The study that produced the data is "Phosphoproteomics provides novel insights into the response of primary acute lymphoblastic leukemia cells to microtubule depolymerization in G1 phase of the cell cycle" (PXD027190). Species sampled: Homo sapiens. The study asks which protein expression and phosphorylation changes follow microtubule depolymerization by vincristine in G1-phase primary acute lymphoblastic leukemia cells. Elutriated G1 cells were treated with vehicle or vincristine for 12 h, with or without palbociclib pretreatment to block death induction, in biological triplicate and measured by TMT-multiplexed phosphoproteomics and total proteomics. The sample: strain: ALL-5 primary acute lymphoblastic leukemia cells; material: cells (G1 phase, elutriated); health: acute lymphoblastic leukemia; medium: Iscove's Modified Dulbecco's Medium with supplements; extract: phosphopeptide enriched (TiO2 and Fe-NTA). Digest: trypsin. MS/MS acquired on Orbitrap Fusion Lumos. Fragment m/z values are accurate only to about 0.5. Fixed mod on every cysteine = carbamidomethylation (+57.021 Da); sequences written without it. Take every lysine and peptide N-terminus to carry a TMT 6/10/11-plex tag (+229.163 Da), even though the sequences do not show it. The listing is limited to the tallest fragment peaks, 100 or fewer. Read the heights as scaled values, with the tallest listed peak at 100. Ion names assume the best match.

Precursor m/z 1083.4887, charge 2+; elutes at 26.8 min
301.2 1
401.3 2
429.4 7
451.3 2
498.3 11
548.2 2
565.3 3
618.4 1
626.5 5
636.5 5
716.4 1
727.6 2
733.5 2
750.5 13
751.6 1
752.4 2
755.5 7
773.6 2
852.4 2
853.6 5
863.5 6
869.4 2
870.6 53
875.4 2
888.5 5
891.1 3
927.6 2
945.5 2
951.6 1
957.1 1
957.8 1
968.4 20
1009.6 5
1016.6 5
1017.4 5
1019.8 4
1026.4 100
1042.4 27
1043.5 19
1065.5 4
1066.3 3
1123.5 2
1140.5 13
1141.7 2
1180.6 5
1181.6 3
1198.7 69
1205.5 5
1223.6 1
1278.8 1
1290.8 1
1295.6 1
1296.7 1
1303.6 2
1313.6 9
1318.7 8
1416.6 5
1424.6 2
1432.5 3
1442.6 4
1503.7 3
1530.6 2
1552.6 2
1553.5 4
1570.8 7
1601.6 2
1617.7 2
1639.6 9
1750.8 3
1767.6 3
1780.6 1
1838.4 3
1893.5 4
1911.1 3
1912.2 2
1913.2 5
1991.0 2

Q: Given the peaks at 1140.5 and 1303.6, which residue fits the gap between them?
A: Subtraction gives 163.1, which matches the residue mass of tyrosine (Y) (163.1).

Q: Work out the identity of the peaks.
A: 451.3 y3, 565.3 y4, 636.5 y5, 750.5 y6, 863.5 y7, 1026.4 y8, 1198.7 y10, 1313.6 y11, 1442.6 y12, 1570.8 y13, 429.4 b2, 853.6 b5, 968.4 b6, 1140.5 b8, 1303.6 b9, 1416.6 b10, 618.4 y5-18, 733.5 y6-17, 1009.6 y8-17, 1180.6 y10-18, 498.3 b3-98, 626.5 b4-98, 755.5 b5-98, 870.6 b6-98, 927.6 b7-98, 1042.4 b8-98, 1123.5 b8-17, 1205.5 b9-98, 1318.7 b10-98, 1503.7 b12-98, 1617.7 b13-98, 401.3 a2, 751.6 y6 M+1, 1043.5 b8-98 M+1

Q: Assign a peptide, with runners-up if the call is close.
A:
- AQS(ph)QEDGDYINANYIR: 0.99

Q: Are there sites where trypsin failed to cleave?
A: The peptide contains none.

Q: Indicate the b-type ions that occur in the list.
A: b2, b5, b6, b8, b9 and b10.